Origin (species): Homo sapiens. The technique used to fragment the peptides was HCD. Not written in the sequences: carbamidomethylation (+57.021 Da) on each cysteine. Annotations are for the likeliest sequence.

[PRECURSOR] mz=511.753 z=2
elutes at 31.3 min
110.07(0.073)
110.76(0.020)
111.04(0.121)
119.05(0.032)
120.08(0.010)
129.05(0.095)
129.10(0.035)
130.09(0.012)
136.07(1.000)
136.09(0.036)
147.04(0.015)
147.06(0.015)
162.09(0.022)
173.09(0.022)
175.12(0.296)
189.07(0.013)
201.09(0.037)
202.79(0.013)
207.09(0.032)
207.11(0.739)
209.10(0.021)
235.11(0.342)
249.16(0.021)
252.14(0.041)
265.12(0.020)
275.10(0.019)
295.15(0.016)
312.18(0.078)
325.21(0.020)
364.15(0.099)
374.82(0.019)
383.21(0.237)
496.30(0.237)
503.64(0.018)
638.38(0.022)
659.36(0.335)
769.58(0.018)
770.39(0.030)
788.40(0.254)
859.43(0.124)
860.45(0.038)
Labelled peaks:
* 175.12 = y1
* 312.18 = y2
* 383.21 = y3
* 496.30 = y4
* 659.36 = y5
* 788.40 = y6
* 859.43 = y7
* 235.11 = b2
* 364.15 = b3
* 295.15 = y2-NH3
* 770.39 = y6-H2O
* 207.11 = a2
* 173.09 = internal AE-CO
* 201.09 = internal AE
* 209.10 = internal AH
* 110.07 = imm H
* 136.07 = imm Y
ID: YAEYLAHR
Confidence in the match: 0.99
Lower-ranked matches: -
Molecular formula: C47H67N13O13
Calculated mass: 1021.4981 Da
Matched intensity: 85%
Source protein: Nuclear protein AMMECR1 (AMMECR1, Q9Y4X0)
Species: Homo sapiens
Precursor neutral mass: 1021.491 Da
Residues the ladder does not order: none